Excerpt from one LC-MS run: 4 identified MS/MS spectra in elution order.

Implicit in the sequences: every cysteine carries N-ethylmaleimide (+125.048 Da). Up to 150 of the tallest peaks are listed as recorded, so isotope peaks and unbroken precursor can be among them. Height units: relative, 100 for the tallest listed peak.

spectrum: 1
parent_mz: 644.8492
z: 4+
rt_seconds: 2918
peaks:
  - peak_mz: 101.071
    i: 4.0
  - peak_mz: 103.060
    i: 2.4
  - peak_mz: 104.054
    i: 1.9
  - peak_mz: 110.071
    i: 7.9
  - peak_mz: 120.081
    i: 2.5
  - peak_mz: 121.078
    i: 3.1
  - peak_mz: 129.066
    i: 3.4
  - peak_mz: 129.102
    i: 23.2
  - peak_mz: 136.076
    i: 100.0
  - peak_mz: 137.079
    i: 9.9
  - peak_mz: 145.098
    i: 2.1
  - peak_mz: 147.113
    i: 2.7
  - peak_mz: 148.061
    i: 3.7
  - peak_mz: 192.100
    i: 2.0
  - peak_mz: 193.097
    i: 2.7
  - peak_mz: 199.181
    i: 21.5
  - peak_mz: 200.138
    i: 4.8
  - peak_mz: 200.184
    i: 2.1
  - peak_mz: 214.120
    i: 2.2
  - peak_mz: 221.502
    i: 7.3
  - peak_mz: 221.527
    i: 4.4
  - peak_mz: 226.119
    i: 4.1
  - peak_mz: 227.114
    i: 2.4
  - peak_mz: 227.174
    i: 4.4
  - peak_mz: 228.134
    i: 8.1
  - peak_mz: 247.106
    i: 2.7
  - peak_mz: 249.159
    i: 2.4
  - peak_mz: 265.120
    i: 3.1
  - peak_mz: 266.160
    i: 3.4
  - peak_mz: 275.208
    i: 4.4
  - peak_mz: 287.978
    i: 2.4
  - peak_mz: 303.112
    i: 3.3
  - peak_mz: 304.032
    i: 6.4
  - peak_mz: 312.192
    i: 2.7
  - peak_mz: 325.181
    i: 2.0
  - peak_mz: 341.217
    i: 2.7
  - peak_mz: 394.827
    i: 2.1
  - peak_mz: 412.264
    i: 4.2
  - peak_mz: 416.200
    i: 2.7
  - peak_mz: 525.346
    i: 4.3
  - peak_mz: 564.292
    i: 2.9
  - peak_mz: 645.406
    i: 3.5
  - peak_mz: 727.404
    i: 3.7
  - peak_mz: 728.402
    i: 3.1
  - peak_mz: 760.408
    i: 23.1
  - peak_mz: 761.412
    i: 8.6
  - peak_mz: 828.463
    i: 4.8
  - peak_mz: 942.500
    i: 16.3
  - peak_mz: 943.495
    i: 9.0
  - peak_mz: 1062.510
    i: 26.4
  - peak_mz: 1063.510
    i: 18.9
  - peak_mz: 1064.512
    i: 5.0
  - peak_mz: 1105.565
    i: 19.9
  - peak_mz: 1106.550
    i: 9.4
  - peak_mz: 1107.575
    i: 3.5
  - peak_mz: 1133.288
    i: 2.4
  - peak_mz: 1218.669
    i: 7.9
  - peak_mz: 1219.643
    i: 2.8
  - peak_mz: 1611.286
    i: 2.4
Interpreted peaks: 136.076 immonium Y, 129.102 y1-H2O+, 199.181 int(LL-CO), 1105.565 y9+, 942.500 y8+, 137.079 immonium Y 13C, 943.495 y8+ 13C, 228.134 int(IN), 1218.669 y10+, 110.071 immonium H, 200.138 int(IN-CO), 828.463 y7+, 275.208 y2+, 227.174 int(LL), 525.346 y4+, 412.264 y3+, 101.071 a2+, 727.404 y6+, 129.066 b2+, 266.160 int(HK), 728.402 y6+ 13C, 265.120 int(YT), 247.106 int(YT-H2O), 312.192 int(PLT), 341.217 int(INL), 147.113 y1+, 200.184 int(LL-CO) 13C
Putative peptide: AGYTADKPLTINLLYNTSDLHKK (strong, 90%)
Precursor error: +1.2 ppm
Share of listed intensity explained: 62%
Source protein: Periplasmic oligopeptide-binding protein OppA (oppA, P23843)
Cleavage: one end was not made by the enzyme

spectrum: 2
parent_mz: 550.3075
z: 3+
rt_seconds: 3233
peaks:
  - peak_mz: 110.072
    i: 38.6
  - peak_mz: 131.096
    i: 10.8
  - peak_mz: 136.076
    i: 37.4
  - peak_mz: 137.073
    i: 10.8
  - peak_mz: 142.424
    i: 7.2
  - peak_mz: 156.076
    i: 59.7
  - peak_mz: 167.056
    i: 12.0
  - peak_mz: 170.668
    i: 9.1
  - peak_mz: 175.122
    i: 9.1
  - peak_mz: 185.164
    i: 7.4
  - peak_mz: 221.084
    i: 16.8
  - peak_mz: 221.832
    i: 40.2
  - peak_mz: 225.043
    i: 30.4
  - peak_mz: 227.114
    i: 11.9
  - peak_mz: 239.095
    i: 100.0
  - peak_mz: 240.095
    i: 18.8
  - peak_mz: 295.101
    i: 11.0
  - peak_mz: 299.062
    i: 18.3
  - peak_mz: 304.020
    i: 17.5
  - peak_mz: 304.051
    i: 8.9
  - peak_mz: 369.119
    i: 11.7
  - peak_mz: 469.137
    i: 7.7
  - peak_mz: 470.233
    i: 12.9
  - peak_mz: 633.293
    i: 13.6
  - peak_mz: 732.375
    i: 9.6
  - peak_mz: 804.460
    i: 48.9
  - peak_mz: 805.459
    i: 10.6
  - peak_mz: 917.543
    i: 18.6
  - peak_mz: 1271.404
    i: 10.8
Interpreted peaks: 156.076 y1+, 804.460 b8+, 110.072 immonium H, 136.076 immonium Y, 917.543 b9+, 633.293 y6+, 470.233 y5+, 227.114 y2+, 805.459 b8+ 13C, 732.375 y7+
Putative peptide: LPPQPVTAIVYTAAAH (strong, 90%)
Precursor error: +1.3 ppm
Share of listed intensity explained: 42%
Source protein: Ferric enterobactin-binding periplasmic protein FepB (fepB, P0AEL6)
Cleavage: one end was not made by the enzyme

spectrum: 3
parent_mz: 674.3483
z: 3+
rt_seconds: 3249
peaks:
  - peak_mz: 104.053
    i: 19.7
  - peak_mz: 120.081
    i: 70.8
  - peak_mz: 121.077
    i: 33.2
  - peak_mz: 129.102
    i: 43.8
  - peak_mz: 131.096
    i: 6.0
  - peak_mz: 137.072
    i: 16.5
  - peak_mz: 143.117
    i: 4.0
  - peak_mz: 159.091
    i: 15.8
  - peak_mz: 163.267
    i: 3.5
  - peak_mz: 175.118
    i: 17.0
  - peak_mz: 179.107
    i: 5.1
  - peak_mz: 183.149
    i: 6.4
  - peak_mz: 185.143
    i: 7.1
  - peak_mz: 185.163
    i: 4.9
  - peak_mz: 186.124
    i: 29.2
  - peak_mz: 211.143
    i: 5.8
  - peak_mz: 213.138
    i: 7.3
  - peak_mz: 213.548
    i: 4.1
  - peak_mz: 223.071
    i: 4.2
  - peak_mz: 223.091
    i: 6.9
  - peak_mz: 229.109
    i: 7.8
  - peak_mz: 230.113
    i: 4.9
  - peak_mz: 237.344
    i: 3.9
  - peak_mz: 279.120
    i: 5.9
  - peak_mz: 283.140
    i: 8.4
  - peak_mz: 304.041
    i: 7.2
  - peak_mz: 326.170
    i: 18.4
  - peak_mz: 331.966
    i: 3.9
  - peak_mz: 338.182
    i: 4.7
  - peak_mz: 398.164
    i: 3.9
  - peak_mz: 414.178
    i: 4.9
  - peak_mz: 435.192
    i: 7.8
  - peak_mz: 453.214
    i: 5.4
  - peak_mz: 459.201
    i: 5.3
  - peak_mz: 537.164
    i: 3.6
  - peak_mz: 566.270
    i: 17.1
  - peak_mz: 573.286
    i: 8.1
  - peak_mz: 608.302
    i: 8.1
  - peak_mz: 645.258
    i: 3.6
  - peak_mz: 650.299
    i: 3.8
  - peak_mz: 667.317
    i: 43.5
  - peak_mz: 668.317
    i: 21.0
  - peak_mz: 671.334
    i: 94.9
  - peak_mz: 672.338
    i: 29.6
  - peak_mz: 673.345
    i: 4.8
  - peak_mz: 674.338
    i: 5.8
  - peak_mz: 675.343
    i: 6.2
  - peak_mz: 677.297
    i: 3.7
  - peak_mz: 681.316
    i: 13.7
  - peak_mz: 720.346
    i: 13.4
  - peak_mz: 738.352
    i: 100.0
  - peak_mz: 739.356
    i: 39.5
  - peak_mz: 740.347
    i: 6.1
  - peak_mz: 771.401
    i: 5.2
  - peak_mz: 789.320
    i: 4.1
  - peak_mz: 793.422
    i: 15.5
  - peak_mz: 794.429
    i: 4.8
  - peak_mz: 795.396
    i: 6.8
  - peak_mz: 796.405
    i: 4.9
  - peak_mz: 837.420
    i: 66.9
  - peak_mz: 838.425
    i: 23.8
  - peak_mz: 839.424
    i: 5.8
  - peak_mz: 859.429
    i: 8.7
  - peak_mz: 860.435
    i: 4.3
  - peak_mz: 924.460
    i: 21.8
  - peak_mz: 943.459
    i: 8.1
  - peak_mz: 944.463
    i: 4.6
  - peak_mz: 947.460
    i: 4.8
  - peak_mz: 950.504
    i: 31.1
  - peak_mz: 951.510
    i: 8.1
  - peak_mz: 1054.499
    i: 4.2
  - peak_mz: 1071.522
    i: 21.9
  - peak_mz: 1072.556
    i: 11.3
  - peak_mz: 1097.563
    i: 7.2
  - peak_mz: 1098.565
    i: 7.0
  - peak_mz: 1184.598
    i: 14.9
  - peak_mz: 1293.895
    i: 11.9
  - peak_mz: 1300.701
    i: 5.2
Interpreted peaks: 738.352 y6+, 120.081 immonium F, 837.420 y7+, 667.317 y5+, 739.356 y6+ 13C, 950.504 y8+, 186.124 b2+, 838.425 y7+ 13C, 1071.522 b10+, 924.460 b9+, 668.317 y5+ 13C, 104.053 immonium M, 326.170 int(PID), 566.270 y4+, 175.118 y1+, 793.422 b8+, 1184.598 b11+, 720.346 y6-H2O+, 283.140 int(PNA), 608.302 int(PIDPNA), 951.510 y8+ 13C, 435.192 y3-NH3+, 1097.563 y9+, 1098.565 y9+ 13C, 183.149 int(PI-CO), 839.424 y7+ 13C2, 211.143 int(PI), 414.178 int(PNAM), 794.429 b8+ 13C, 338.182 y2+, 1054.499 b10-NH3+, 398.164 int(DPNA)
Putative peptide: GKPIDPNAMFLVATNNYR (very strong, 99%)
Precursor error: +1.5 ppm
Share of listed intensity explained: 59%
Source protein: 2',3'-cyclic-nucleotide 2'-phosphodiesterase/3'-nucleotidase (cpdB, P08331)
Cleavage: one end was not made by the enzyme

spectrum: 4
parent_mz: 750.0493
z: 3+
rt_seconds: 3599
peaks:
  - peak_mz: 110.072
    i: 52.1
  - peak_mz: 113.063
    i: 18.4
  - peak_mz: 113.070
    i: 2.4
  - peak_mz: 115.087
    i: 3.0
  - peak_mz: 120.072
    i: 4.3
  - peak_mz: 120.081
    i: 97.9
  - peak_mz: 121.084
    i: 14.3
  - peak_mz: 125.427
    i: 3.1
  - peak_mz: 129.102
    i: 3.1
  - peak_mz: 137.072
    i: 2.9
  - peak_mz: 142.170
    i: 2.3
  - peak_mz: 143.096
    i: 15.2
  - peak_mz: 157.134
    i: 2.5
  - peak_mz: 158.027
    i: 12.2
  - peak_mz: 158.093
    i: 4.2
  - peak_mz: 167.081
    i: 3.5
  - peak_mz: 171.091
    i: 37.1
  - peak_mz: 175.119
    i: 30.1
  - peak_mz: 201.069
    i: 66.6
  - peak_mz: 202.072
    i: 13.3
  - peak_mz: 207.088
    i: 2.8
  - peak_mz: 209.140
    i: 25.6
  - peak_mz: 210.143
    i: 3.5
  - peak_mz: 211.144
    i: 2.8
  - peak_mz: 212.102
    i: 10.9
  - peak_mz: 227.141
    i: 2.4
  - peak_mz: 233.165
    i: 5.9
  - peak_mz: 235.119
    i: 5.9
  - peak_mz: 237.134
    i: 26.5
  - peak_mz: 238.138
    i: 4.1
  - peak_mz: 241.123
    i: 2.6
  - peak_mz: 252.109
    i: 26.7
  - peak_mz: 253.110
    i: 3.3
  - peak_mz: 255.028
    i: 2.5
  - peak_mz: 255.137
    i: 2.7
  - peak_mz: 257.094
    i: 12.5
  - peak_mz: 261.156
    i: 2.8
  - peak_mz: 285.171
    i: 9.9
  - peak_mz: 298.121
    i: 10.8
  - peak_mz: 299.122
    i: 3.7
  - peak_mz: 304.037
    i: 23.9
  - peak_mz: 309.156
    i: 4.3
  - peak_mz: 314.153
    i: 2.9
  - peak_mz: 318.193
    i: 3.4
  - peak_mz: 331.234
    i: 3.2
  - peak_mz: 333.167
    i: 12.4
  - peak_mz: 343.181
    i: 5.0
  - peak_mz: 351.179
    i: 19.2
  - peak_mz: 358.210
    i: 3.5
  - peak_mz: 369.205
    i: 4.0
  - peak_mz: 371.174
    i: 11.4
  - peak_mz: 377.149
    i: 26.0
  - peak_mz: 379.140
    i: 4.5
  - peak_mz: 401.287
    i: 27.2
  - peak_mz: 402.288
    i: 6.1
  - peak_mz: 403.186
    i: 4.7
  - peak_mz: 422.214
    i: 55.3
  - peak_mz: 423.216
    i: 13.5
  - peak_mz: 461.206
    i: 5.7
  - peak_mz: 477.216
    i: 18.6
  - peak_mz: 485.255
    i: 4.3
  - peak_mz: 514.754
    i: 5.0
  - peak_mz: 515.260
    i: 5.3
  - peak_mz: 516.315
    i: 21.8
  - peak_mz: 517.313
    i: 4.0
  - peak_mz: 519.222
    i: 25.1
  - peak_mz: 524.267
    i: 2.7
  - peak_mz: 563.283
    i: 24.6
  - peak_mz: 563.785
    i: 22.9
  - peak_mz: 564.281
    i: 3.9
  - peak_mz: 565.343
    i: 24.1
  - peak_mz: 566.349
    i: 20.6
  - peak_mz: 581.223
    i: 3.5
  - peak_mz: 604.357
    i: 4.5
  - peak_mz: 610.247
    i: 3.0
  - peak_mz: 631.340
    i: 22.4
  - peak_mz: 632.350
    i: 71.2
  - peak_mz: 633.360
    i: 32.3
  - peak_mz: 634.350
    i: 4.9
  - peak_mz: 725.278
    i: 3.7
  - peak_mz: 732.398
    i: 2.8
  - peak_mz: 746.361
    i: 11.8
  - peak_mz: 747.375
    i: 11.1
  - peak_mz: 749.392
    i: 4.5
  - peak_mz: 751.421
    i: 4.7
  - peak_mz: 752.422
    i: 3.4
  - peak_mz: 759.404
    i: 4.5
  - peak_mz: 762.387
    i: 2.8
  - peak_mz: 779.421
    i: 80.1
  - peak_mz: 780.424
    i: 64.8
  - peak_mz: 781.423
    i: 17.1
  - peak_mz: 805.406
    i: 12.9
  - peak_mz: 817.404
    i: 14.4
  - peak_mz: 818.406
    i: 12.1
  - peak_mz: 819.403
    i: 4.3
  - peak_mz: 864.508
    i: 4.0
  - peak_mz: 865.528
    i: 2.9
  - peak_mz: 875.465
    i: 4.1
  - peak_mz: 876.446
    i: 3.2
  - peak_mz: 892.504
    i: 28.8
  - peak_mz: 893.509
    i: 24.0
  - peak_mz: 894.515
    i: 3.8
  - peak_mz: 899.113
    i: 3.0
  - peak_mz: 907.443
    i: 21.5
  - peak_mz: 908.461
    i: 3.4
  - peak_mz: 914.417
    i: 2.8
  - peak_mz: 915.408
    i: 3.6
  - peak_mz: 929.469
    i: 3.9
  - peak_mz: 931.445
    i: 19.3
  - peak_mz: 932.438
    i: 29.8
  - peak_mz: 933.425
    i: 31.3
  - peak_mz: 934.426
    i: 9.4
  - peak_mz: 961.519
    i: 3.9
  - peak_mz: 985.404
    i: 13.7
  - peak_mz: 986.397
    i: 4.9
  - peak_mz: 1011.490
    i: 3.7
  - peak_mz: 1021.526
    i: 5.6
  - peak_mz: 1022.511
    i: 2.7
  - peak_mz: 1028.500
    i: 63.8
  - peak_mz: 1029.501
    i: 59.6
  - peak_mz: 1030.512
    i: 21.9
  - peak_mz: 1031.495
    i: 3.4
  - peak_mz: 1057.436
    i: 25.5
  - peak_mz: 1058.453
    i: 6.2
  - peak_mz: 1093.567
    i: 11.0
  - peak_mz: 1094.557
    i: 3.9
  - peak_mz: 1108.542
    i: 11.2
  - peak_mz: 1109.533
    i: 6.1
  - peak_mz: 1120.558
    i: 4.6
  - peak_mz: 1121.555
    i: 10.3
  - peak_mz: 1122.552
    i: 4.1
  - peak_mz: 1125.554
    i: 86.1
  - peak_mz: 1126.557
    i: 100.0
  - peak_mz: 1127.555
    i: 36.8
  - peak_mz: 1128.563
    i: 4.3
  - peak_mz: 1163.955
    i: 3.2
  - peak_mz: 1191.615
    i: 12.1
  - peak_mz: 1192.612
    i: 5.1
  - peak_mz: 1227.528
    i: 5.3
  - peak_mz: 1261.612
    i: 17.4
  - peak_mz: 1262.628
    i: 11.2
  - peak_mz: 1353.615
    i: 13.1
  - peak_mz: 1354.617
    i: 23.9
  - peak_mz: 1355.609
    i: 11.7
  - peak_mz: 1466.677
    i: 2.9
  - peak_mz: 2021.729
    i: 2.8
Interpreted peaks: 1126.557 y10+ 13C, 120.081 immonium F, 1125.554 y10+, 779.421 b7+, 632.350 b6+, 780.424 b7+ 13C, 1028.500 y9+, 1029.501 y9+ 13C, 422.214 b4+, 110.072 immonium H, 1127.555 y10+ 13C2, 175.119 y1+, 892.504 b8+, 401.287 y3+, 252.109 b2+, 563.283 y10++, 893.509 b8+ 13C, 1354.617 y11+ 13C, 563.785 y10++ 13C, 631.340 y5+, 1030.512 y9+ 13C2, 516.315 y4+, 931.445 y8+, 351.179 b3+, 781.423 b7+ 13C2, 817.404 y7+, 121.084 immonium F 13C, 423.216 b4+ 13C, 1353.615 y11+, 333.167 b3-H2O+, 818.406 y7+ 13C, 746.361 y6+, 1355.609 y11+ 13C2, 212.102 int(PN), 1121.555 b9+ 13C, 402.288 y3+ 13C, 515.260 y9++ 13C, 514.754 y9++, 751.421 a7+, 1120.558 b9+, 604.357 a6+, 1128.563 y10+ 13C3, 819.403 y7+ 13C2, 309.156 int(PPN), 158.093 y1-NH3+, 1122.552 b9+ 13C2, 864.508 a8+, 517.313 y4+ 13C, 564.281 y10++ 13C2, 894.515 b8+ 13C2, 358.210 int(PIF), 752.422 a7+ 13C, 253.110 b2+ 13C, 610.247 int(PPNADD), 762.387 b7-NH3+, 914.417 y8-NH3+, 211.144 int(PI)
Putative peptide: HNVAPIFICPPNADDDLLR via the M+3 peak (strong, 90%)
Share of listed intensity explained: 60%
Source protein: Tryptophan synthase alpha chain (trpA, Q8X7B5)

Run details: The sample was obtained from Escherichia coli. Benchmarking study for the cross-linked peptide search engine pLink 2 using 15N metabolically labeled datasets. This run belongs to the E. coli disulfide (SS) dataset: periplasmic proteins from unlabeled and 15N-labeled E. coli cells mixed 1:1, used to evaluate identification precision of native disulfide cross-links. E. coli BL21 grown in unlabeled or 15N M9, cells mixed 1:1; periplasmic proteins released by osmotic shock with NEM, TCA precipitated, trypsin digested, fractionated; nano LC-MS/MS on Q Exactive HF. Recorded for this sample: material: periplasmic proteins; medium: M9 medium; mixed: unlabeled and 15N-labeled cells; fraction: 7. The digestion used trypsin. Fragmented using HCD.